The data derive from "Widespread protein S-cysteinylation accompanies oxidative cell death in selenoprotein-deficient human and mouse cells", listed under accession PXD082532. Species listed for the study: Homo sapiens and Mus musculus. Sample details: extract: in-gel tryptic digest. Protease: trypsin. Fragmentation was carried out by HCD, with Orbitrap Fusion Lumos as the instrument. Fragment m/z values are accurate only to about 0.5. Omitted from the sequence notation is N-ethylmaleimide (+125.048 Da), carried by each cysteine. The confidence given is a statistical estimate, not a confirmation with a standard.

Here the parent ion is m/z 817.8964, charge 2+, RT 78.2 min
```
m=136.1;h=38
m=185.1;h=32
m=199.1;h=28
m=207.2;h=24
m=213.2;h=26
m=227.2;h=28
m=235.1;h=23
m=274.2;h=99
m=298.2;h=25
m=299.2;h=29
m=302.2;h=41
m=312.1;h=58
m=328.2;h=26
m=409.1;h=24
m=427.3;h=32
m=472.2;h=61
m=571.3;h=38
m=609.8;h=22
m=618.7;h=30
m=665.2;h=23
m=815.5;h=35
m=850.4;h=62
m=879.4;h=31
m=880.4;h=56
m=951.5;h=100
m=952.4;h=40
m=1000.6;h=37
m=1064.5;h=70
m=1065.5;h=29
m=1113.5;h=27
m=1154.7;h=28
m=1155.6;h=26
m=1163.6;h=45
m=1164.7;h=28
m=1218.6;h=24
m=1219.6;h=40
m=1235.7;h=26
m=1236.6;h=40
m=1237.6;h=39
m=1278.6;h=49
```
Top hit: CKDVLTGQEFDVR
Probability correct: 99%
Modified residues: only the fixed ones
Error: +0.8 ppm
Neutral mass: 1633.778 Da
Ion assignments: y2 (274.2), b3 (472.2), b4 (571.3), y5 (665.2), y7 (850.4), y8 (951.5), y8 isotope (952.4), y9 (1064.5), y9 isotope (1065.5), y10 (1163.6), y10 isotope (1164.7), a10 (1218.6), y11 (1278.6)